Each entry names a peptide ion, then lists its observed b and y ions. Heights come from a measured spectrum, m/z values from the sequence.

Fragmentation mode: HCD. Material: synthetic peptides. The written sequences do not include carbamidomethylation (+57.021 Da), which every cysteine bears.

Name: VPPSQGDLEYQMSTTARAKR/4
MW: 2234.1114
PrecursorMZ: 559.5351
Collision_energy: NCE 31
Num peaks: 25
175.119 12 y1+
197.128 9 b2+
351.722 2 y6++
381.213 2 b4+
383.877 2 y10+++
402.246 6 y7++
438.231 14 y11+++
445.762 44 y8++
509.272 5 b5+
511.282 100 y9++
575.311 90 y10++
656.843 84 y11++
680.337 19 y18+++
681.320 32 b7+
712.688 3 y19+++
721.364 22 y12++
777.906 4 y13++
794.404 22 b8+
835.420 1 y14++
863.931 5 y15++
923.447 31 b9+
927.960 1 y16++
971.476 3 y17++
1086.510 2 b10+
1214.569 1 b11+

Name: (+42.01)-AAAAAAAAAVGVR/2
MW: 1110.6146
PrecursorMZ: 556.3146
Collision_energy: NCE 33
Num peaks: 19
175.119 21 y1+
185.092 61 b2+
256.129 100 b3+
274.187 6 y2+
327.166 92 b4+
331.209 18 y3+
398.203 52 b5+
430.277 14 y4+
469.241 30 b6+
501.314 26 y5+
540.278 15 b7+
572.352 42 y6+
611.315 8 b8+
643.389 59 y7+
682.352 3 b9+
714.426 66 y8+
785.463 70 y9+
856.500 40 y10+
927.537 4 y11+

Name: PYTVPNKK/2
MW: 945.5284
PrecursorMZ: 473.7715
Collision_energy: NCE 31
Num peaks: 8
147.113 24 y1+
261.123 30 b2+
275.208 7 y2+
362.171 10 b3+
486.303 100 y4+
585.372 15 y5+
686.420 67 y6+
849.483 57 y7+

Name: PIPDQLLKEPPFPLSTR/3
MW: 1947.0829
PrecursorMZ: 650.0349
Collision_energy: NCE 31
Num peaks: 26
175.119 2 y1+
211.144 33 b2+
287.171 10 y5++
363.199 3 y3+
409.232 3 y7++
457.758 49 y8++
476.283 3 y4+
551.282 1 b5+
573.336 35 y5+
586.327 2 y10++
642.869 3 y11++
664.366 2 b6+
699.411 3 y12++
720.404 5 y6+
763.440 9 y13++
777.451 2 b7+
817.457 17 y7+
820.954 7 y14++
869.480 100 y15++
914.509 59 y8+
926.022 2 y16++
1034.588 4 b9+
1043.552 13 y9+
1171.647 11 y10+
1284.731 5 y11+
1397.815 1 y12+

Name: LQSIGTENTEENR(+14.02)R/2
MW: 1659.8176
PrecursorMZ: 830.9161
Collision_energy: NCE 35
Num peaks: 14
175.119 49 y1+
242.150 100 b2+
329.182 72 b3+
459.279 34 y3+
466.731 18 y7++
531.252 13 y8++
588.321 12 y4+
610.287 10 y10++
666.829 34 y11++
710.345 47 y12++
774.374 41 y13++
932.454 14 y7+
1202.554 65 b11+
1219.566 18 y10+

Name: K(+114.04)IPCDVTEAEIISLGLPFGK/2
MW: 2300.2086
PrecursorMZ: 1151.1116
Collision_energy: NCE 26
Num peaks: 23
356.229 32 b2+
448.255 23 y4+
561.340 2 y5+
618.361 8 y6+
731.445 3 y7+
818.477 16 y8+
827.408 3 b6+
928.456 3 b7+
931.561 7 y9+
973.501 100 y18++
1030.043 3 y19++
1044.645 4 y10+
1128.535 7 b9+
1173.688 8 y11+
1244.725 7 y12+
1370.662 3 b11+
1373.767 5 y13+
1474.815 10 y14+
1483.746 3 b12+
1573.884 4 y15+
1683.862 3 b14+
1688.911 3 y16+
1945.994 21 y18+

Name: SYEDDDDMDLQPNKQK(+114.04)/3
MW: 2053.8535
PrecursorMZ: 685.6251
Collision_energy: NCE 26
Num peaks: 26
251.103 25 b2+
261.156 10 y1+
364.706 23 y5++
380.145 5 b3+
389.214 5 y2+
428.735 1 y6++
485.277 1 y7++
495.172 2 b4+
517.309 6 y3+
608.311 1 y9++
610.199 2 b5+
631.352 4 y4+
665.825 1 y10++
723.338 2 y11++
725.226 2 b6+
728.405 100 y5+
780.852 4 y12++
838.365 15 y13++
840.253 5 b7+
856.464 5 y6+
902.886 34 y14++
969.548 4 y7+
1084.575 4 y8+
1086.320 19 b9+
1199.405 2 b10+
1215.615 1 y9+

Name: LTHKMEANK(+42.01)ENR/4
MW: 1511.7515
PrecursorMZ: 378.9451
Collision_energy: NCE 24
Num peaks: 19
175.119 18 y1+
215.139 12 b2+
289.162 100 y2+
294.659 15 y4++
352.198 3 b3+
365.859 6 b9+++
370.692 8 b6++
387.861 9 y9+++
406.210 15 b7++
418.204 58 y3+
433.547 10 y10+++
463.232 24 b8++
467.230 30 y11+++
548.284 17 b9++
581.288 4 y9++
588.310 15 y4+
740.376 3 b6+
811.413 12 b7+
925.456 3 b8+

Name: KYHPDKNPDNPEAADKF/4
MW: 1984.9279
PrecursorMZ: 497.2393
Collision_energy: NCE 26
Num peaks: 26
166.086 19 y1+
276.145 3 y5++
294.181 7 y2+
365.845 18 b9+++
389.193 100 y7++
403.860 12 b10+++
409.208 6 y3+
429.224 22 b3+
436.211 23 b11+++
442.225 4 b7++
446.214 5 y8++
479.225 60 b12+++
480.245 22 y4+
502.904 11 b13+++
519.911 28 y14+++
548.265 29 b9++
551.282 78 y5+
605.286 61 b10++
619.952 4 y16+++
680.325 13 y6+
718.334 8 b12++
753.852 6 b13++
777.378 32 y7+
779.363 4 y14++
789.371 3 b14++
891.421 4 y8+

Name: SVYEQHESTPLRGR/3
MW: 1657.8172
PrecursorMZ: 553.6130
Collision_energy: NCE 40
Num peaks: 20
175.119 51 y1+
187.108 54 b2+
232.140 32 y2+
299.693 17 y5++
350.171 8 b3+
350.217 15 y6++
393.733 54 y7++
458.254 58 y8++
479.214 2 b4+
501.326 2 y4+
526.783 100 y9++
590.813 51 y10++
598.378 19 y5+
607.272 2 b5+
655.334 53 y11++
699.426 6 y6+
736.866 83 y12++
786.458 24 y7+
915.501 12 y8+
1052.560 4 y9+

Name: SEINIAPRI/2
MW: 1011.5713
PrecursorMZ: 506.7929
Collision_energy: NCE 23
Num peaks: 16
132.102 6 y1+
217.082 70 b2+
288.203 2 y2+
330.166 23 b3+
342.214 3 y6++
385.256 41 y3+
398.756 36 y7++
441.246 1 b8++
444.209 26 b4+
456.293 100 y4+
463.277 1 y8++
557.293 18 b5+
569.377 42 y5+
628.330 5 b6+
683.420 87 y6+
796.504 41 y7+